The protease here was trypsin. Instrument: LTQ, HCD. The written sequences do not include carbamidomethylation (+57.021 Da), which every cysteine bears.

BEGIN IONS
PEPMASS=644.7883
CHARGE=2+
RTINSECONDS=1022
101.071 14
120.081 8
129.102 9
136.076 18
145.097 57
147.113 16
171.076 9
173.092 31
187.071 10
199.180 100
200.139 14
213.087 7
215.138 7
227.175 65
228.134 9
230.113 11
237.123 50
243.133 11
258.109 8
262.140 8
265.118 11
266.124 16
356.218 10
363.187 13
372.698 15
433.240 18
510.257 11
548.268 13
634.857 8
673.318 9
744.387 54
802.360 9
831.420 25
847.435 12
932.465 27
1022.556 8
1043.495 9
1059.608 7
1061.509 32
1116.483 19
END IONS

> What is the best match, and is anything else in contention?
TAGEQEYFTDK
Confidence in the match: near certain

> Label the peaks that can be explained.
101.071 (imm(Q)), 120.081 (imm(F)), 129.102 (y1-H2O), 136.076 (imm(Y)), 145.097 (a2), 147.113 (y1), 173.092 (b2), 230.113 (b3), 258.109 (internal-AGE), 262.140 (y2), 363.187 (y3), 510.257 (y4), 673.318 (y5), 802.360 (y6), 1116.483 (y9)